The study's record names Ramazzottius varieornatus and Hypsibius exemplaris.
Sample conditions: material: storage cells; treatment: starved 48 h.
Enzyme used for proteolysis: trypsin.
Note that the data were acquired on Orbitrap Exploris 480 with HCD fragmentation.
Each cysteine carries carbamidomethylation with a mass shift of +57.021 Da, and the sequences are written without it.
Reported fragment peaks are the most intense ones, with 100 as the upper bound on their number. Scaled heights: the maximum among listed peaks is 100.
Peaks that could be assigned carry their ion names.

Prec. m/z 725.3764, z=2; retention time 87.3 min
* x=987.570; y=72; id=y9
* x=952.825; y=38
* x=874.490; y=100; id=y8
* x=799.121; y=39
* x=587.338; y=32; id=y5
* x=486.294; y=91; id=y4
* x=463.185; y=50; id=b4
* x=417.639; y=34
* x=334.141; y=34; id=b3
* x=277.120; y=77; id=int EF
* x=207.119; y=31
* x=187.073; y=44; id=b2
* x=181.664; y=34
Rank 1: GEFELSVTTPEIK (near certain)
Modifications: none
Chemical formula: C65H104N14O23
Monoisotopic mass: 1448.7399 Da
Intensity explained: 74%
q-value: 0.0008
Source protein: Transmembrane emp24 domain-containing protein 10 (BV898_15376, A0A9X6NDX0)
Neutral mass: 1448.738 Da